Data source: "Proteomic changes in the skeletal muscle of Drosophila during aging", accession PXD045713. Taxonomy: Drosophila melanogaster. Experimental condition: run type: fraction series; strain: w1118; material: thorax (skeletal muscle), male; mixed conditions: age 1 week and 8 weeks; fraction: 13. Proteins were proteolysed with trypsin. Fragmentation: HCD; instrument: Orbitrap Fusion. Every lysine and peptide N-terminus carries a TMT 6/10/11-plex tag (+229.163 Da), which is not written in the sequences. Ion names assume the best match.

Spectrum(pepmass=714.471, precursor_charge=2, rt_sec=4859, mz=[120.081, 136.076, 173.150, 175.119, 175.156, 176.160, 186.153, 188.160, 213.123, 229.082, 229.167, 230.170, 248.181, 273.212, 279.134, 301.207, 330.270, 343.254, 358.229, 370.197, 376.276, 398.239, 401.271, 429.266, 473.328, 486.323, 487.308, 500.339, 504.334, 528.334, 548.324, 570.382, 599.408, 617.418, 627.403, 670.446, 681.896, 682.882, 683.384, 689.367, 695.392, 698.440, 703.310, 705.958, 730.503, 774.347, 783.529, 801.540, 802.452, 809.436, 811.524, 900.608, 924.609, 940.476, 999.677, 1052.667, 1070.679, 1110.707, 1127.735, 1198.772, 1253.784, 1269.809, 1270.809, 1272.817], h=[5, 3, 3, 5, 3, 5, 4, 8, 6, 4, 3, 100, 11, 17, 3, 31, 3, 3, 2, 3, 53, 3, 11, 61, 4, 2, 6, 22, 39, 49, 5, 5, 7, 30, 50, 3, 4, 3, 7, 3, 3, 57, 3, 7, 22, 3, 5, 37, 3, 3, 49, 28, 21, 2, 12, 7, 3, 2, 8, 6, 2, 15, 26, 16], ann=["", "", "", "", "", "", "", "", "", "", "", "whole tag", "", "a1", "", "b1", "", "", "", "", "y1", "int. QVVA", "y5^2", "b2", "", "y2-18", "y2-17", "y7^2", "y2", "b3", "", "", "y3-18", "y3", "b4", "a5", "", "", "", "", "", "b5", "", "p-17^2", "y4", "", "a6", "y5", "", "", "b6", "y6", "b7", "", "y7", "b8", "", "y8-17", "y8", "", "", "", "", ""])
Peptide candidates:
1) AQVVALIQK (near certain)
Mods: only the fixed ones; Elemental formula: C60[13C]8H120N14[15N]2O16; Matched intensity: 80%; Cleavages seen: 8 of 8; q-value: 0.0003; Measured neutral mass: 1426.927 Da; Stretches of unproven order: none